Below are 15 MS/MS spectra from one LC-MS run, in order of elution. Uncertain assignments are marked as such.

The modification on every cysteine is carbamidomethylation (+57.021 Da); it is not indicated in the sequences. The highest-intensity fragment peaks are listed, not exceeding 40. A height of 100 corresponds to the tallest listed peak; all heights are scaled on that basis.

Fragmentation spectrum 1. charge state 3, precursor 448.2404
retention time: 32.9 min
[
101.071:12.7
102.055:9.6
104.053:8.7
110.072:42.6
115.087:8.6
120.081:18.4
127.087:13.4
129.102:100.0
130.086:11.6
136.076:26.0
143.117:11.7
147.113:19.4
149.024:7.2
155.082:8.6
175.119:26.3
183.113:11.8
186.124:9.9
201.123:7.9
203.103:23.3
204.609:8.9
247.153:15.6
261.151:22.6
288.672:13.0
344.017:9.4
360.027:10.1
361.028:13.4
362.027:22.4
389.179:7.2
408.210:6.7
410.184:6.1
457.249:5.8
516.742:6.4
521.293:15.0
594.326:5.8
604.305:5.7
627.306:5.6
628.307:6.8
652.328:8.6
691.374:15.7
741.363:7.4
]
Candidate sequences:
#1 HRNIMPDGFKK [good, 90%]
Cleavages seen: 5 of 10 | Observed mass: 1341.699 Da
Fragment assignments:
imm M 104.053
imm H 110.072
imm F 120.081
y1-H2O+ 129.102
y1-NH3+ 130.086
y1+ 147.113
b3++ 204.609
b4++ 261.151
b3+ 408.210
b4+ 521.293
y5+ 594.326
b5+ 652.328
y6+ 691.374

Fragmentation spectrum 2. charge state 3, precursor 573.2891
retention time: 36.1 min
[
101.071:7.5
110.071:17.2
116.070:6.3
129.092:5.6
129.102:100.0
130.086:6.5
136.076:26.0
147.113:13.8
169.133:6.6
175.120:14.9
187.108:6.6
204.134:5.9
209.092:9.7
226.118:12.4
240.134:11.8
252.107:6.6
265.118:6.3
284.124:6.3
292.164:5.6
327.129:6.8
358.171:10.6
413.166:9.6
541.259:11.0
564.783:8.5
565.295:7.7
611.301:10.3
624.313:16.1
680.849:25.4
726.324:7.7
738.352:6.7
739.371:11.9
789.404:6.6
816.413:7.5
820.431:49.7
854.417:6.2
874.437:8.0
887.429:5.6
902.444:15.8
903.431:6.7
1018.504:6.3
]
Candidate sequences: unknown
Observed mass: 1716.845 Da

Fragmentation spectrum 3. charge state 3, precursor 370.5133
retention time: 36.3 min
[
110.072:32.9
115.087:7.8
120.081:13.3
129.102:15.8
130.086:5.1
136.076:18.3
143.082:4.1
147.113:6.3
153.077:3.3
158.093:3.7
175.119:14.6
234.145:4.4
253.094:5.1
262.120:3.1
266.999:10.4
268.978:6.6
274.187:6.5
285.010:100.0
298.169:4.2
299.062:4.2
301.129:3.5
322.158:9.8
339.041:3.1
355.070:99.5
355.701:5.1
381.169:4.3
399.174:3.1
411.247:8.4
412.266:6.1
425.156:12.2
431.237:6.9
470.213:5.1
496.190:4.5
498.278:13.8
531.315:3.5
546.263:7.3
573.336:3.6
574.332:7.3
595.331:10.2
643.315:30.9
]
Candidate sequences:
#1 YYHDPSLSK [fair, 65%]
#2 something else [speculative, 35%]
Observed mass: 1108.518 Da
Fragment assignments:
imm H 110.072
y1-H2O+ 129.102
y1-NH3+ 130.086
imm Y 136.076
y1+ 147.113
y2+ 234.145
y5+ 531.315

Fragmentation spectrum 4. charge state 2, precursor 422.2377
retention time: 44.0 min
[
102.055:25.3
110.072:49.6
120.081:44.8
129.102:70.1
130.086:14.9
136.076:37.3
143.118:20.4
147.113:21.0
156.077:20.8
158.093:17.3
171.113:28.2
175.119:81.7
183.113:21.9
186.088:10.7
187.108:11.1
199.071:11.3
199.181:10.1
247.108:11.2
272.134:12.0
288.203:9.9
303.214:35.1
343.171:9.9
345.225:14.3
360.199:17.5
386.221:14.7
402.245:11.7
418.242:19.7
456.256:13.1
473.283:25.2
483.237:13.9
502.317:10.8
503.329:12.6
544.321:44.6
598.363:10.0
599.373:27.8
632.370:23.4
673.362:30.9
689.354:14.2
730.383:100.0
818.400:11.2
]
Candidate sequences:
#1 LGEALNAR [firm, 98%]
Cleavages seen: 6 of 7 | Observed mass: 842.461 Da
Fragment assignments:
imm E 102.055
a2+ 143.118
y1-NH3+ 158.093
b2+ 171.113
y1+ 175.119
y3-NH3+ 343.171
y3+ 360.199
y4-NH3+ 456.256
y4+ 473.283
y5+ 544.321
y6+ 673.362
y7+ 730.383

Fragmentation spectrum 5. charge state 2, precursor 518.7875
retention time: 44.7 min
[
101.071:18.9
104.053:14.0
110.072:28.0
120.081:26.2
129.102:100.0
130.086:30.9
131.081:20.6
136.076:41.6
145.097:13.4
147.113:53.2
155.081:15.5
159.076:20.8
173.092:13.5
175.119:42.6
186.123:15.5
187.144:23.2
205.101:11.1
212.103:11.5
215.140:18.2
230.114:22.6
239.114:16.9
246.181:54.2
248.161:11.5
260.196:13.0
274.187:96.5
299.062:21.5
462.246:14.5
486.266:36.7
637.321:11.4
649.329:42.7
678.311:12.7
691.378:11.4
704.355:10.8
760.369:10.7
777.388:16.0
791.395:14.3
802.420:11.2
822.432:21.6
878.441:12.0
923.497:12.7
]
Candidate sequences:
#1 LTGKEFDVK [good, 90%]
Cleavages seen: 5 of 8 | Observed mass: 1035.560 Da
Fragment assignments:
imm F 120.081
y1-H2O+ 129.102
y1-NH3+ 130.086
y1+ 147.113
a2+ 187.144
b2+ 215.140
y2+ 246.181
y8++ 462.246
y5+ 637.321
b7+ 791.395
y7+ 822.432

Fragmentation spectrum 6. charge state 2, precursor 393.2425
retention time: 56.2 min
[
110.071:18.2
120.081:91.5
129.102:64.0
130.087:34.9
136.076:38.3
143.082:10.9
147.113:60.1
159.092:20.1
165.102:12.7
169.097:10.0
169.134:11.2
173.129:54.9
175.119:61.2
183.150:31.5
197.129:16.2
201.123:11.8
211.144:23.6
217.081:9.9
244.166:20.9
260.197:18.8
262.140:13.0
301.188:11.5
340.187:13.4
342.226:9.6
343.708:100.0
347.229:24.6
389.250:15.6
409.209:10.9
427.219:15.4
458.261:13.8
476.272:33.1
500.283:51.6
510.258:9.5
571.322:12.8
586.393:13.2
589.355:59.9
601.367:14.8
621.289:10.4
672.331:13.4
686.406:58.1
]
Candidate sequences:
#1 VPLESLK [firm, 98%]
Cleavages seen: 6 of 6 | Observed mass: 784.470 Da
Fragment assignments:
y1-H2O+ 129.102
y1-NH3+ 130.087
y1+ 147.113
a2+ 169.134
b2+ 197.129
y2+ 260.197
int. PLE 340.187
y6++ 343.708
y3+ 347.229
int. PLES 427.219
y4-H2O+ 458.261
y4+ 476.272
y5+ 589.355
y6+ 686.406

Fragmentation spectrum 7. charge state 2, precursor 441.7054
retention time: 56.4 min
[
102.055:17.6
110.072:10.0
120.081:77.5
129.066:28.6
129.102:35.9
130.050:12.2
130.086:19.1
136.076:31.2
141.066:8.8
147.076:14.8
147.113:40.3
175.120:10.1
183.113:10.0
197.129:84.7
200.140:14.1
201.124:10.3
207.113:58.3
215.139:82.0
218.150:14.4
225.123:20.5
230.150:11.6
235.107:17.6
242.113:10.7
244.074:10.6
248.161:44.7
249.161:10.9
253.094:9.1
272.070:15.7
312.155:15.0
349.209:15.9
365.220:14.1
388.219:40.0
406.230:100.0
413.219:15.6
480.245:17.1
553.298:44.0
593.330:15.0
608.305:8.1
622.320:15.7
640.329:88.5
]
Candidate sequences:
#1 ECIDFAK [good, 95%]
Cleavages seen: 5 of 6 | Observed mass: 881.396 Da
Fragment assignments:
a1+ 102.055
imm F 120.081
y1-H2O+ 129.102
y1-NH3+ 130.086
y1+ 147.113
y2-H2O+ 200.140
y2-NH3+ 201.124
y2+ 218.150
b2-H2O+ 272.070
y3+ 365.220
y4+ 480.245
y5+ 593.330
Probably co-isolated: ELSFGTTK/2 at m/z 441.73, with y2+ 248.161, y3+ 349.209, y4+ 406.230, y5+ 553.298, y6+ 640.329

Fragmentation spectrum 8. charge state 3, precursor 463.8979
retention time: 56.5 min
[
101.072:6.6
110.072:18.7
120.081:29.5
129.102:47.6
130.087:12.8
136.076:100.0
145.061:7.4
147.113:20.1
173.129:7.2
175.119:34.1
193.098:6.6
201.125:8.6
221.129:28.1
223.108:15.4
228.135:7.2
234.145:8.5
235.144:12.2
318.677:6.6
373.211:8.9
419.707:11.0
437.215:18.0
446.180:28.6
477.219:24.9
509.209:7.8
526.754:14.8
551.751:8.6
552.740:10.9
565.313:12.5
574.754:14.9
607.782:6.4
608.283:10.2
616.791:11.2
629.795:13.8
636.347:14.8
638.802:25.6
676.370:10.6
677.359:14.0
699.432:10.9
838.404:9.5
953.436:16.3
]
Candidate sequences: no peptide assigned
Observed mass: 1388.672 Da

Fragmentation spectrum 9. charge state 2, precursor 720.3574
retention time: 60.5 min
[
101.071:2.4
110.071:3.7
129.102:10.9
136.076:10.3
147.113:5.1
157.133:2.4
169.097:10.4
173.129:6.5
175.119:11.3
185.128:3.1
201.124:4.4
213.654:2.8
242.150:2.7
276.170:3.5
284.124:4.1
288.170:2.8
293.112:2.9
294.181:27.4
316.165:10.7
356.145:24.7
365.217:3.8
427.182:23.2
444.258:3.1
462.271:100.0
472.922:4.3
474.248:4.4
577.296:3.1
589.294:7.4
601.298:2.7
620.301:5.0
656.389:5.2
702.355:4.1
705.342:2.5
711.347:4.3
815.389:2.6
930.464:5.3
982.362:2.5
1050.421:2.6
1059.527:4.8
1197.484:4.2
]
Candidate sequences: none found
Observed mass: 1438.700 Da

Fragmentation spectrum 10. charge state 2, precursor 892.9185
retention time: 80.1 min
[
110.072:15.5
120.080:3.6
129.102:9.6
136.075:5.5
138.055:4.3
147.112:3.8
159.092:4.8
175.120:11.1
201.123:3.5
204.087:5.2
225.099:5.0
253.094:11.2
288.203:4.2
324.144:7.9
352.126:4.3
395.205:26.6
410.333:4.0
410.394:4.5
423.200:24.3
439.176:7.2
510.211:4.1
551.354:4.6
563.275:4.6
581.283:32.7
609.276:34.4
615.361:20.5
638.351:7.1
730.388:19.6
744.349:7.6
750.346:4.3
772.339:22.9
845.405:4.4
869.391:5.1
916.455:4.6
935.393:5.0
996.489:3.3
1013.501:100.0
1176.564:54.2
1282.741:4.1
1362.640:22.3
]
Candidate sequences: unknown
Observed mass: 1783.822 Da

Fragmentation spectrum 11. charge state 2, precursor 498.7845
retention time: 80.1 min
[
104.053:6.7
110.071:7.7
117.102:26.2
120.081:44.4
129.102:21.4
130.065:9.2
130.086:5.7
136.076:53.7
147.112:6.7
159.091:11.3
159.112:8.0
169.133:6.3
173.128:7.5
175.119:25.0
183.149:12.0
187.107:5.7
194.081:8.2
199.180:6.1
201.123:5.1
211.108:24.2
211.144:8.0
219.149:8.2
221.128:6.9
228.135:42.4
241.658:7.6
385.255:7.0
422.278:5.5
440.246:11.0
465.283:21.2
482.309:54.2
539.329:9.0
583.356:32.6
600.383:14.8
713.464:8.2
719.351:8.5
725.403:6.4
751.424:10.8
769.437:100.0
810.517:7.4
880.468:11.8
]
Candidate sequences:
#1 VQWTPPLR [good, 95%]
Cleavages seen: 5 of 7 | Observed mass: 995.554 Da
Fragment assignments:
imm W 159.091
y1+ 175.119
int. PL-CO 183.149
b2-NH3+ 211.108
int. PL 211.144
b2+ 228.135
y4++ 241.658
y3+ 385.255
y7-H2O++ 440.246
y4-NH3+ 465.283
y4+ 482.309
y5+ 583.356
y6-H2O+ 751.424
y6+ 769.437
y7-NH3+ 880.468

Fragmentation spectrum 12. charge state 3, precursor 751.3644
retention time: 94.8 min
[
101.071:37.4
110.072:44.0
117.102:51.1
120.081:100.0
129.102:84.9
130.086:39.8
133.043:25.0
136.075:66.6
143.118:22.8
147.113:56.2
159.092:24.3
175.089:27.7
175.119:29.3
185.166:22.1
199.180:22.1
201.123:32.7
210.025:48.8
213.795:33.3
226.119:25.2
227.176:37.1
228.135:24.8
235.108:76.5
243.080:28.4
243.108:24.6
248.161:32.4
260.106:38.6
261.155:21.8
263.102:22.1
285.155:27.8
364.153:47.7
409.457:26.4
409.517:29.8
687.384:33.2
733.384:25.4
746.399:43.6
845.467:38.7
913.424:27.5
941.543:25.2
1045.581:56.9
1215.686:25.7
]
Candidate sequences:
#1 VCGSQNFDEGLSLVQDKVEK [good, 90%]
Cleavages seen: 6 of 19 | Observed mass: 2251.071 Da
Fragment assignments:
imm Q 101.071
imm F 120.081
y1-H2O+ 129.102
y1-NH3+ 130.086
imm C(cam) 133.043
y1+ 147.113
b2+ 260.106
y6+ 746.399
y7+ 845.467
y9+ 1045.581
y11+ 1215.686

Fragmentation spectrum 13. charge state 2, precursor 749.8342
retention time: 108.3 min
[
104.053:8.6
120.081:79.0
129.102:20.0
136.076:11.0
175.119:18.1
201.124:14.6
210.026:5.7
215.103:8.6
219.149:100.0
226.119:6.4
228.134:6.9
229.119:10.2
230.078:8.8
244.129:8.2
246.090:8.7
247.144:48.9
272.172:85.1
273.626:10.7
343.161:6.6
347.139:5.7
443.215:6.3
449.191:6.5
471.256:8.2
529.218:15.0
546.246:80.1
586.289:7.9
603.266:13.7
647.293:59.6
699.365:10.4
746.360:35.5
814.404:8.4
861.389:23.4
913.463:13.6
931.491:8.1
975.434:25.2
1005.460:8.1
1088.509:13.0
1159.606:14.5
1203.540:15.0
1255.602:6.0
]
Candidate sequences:
#1 MNTFGDEIFGDPR [tentative, 60%]
#2 something else [tentative, 40%]
Observed mass: 1497.654 Da
Fragment assignments:
imm M 104.053
imm F 120.081
y1+ 175.119
b2+ 246.090
y2+ 272.172
b3+ 347.139
y9+ 1005.460
Probably co-isolated: FVVDLDKNIDINDVTPNCR/3 at m/z 749.71, with b2+ 247.144, y3+ 449.191, y4+ 546.246, y5+ 647.293, y6+ 746.360, y7+ 861.389, b8+ 931.491, y8+ 975.434, b10+ 1159.606, y10+ 1203.540

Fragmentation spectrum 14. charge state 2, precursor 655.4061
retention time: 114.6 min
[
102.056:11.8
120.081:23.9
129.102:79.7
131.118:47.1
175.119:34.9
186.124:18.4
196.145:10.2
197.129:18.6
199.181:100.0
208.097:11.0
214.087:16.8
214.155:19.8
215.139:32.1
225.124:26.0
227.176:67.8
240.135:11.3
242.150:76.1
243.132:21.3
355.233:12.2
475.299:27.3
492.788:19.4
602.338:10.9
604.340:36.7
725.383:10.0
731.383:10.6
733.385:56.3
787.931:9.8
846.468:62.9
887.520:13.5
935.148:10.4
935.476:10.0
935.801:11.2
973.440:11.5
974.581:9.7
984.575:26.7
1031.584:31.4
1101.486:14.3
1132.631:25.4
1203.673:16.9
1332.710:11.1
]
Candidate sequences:
#1 IIVPTDAGLAVLK [fair, 70%]
#2 something else [speculative, 30%]
Observed mass: 1308.798 Da
Fragment assignments:
y1-H2O+ 129.102
a2+ 199.181
b2+ 227.176
int. AGL 242.150
y10++ 492.788
y9+ 887.520
y10+ 984.575

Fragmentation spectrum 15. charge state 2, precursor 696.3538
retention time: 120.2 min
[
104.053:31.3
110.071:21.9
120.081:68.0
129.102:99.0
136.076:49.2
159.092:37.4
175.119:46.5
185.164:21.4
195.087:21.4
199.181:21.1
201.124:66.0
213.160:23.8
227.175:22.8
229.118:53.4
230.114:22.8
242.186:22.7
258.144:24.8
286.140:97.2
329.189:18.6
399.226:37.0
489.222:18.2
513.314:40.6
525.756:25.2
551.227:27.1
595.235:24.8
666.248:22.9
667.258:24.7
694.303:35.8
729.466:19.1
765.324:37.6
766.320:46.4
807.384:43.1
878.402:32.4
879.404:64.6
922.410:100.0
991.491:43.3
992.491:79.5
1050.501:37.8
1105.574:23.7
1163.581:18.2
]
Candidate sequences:
#1 DILKDLVEMCR [firm, 98%]
Cleavages seen: 7 of 10 | Observed mass: 1390.693 Da
Fragment assignments:
imm M 104.053
y1+ 175.119
a2+ 201.124
b2+ 229.118
y8++ 525.756
y4+ 595.235
y5+ 694.303
y6+ 807.384
y7+ 922.410
y8+ 1050.501
y9+ 1163.581

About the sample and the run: The origin of the sample is Dreissena rostriformis bugensis. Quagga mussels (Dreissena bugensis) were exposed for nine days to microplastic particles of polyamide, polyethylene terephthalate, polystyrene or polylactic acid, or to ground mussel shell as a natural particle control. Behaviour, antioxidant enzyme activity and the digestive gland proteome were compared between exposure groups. Sample conditions: material: digestive gland. Digestion enzyme: trypsin. The instrument was Q Exactive HF-X.